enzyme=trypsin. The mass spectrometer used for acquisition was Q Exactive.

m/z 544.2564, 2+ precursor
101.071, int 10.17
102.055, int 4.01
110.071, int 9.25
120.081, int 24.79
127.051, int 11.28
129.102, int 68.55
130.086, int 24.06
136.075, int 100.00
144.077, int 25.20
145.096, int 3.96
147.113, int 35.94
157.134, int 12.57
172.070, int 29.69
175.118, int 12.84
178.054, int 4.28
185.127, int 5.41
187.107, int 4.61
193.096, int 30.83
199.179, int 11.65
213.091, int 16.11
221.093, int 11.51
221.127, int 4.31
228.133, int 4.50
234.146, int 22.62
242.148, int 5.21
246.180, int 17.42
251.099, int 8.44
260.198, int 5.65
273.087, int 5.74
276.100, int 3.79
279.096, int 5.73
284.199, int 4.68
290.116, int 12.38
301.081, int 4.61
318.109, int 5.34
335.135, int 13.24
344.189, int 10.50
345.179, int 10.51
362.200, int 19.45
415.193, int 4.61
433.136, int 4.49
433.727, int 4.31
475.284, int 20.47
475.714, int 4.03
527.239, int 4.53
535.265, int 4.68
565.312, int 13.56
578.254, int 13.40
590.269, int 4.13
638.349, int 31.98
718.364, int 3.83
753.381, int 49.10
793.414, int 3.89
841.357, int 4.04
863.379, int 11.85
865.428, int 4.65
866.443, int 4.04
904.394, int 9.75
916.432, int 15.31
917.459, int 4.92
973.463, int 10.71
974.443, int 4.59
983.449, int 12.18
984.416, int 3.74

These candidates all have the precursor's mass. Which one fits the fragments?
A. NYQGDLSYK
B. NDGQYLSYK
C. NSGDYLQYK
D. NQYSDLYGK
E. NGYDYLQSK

Answer: E
How many b and y ions does each candidate match? 2 for A, 2 for B, 2 for C, 2 for D and 10 for E.

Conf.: secure, 99%
Annotated peaks:
y1 +K 147.113
y2 +S 234.146
y3 +Q 362.200
y4 +L 475.284
y5 +Y 638.349
y6 +D 753.381
y7 +Y 916.432
y8 +G 973.463
b2 +NG 172.070
b3 +Y 335.135
y1-H2O 129.102
y1-NH3 130.086
y3-H2O 344.189
y3-NH3 345.179
b3-NH3 318.109
b4-NH3 433.136
a2 144.077
int(GY-CO) 193.096
int(GY) 221.093
int(LQ) 242.148
int(YD) 279.096
imm(Q) 101.071
imm(Y) 136.075